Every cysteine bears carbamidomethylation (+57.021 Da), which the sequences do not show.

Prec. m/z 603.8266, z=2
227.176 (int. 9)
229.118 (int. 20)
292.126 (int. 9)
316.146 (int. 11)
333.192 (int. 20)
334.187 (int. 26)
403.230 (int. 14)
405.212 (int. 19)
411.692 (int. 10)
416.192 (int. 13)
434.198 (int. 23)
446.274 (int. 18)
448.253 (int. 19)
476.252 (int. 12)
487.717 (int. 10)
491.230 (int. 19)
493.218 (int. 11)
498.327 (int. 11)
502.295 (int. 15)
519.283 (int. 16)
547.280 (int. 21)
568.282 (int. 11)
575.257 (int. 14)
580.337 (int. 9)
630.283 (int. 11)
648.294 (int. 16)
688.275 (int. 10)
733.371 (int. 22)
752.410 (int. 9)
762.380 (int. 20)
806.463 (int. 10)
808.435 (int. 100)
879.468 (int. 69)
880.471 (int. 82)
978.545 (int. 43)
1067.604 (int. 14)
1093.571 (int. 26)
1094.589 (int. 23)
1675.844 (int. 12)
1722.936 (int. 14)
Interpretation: IDVAGFSALWK
Certainty: 0.99
Mods: none
Molecular formula: C58H87N13O15
Mass error: -4.8 ppm
Bond coverage: 6 of 10
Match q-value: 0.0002
Organism: Mus musculus
Precursor neutral mass: 1205.639 Da
What each peak is: b2 at 229.12 | y2 at 333.19 | y3 at 446.27 | y10^2 at 547.28 | y7 at 808.44 | y8 at 879.47 | y9 at 978.55 | y10 at 1093.57

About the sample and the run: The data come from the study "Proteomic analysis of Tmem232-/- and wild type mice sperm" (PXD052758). Sample origin: Mus musculus. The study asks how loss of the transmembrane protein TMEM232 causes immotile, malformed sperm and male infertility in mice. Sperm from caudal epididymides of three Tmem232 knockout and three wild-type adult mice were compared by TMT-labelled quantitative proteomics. The sample: material: sperm from caudal epididymis; time: 8 weeks old; multiplexed genotypes: Tmem232 knockout and wild type. Proteins were proteolysed with trypsin. MS used: timsTOF Pro. These are deconvoluted peaks, so an ion of higher charge, the precursor included, can appear at its 1+ m/z.